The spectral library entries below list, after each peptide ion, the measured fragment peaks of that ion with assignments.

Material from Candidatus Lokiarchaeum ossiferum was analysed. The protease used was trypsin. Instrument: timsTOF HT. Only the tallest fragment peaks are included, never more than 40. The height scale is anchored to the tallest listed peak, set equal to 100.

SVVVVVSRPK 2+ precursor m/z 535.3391
{241.156, 6}
{286.167, 8}
{286.175, 15} b3
{286.182, 6}
{343.723, 6}
{357.721, 8}
{385.242, 20} b4
{385.250, 8}
{414.259, 9}
{440.239, 8}
{442.195, 8}
{442.288, 9} y8++
{442.799, 7}
{456.319, 7} a5
{458.269, 8}
{471.235, 6}
{484.322, 8} b5
{487.301, 43} y4
{504.278, 6}
{515.283, 7}
{523.648, 7}
{526.947, 5}
{557.344, 7}
{557.597, 6}
{570.295, 6}
{583.219, 6}
{586.347, 5}
{586.367, 99} y5
{617.292, 7}
{656.397, 6}
{685.436, 92} y6
{714.438, 15}
{784.474, 8}
{784.506, 100} y7
{785.495, 21}
{785.521, 14}
{883.554, 8}
{883.577, 36} y8
{884.567, 24}
{941.474, 9}
ID confidence: 99%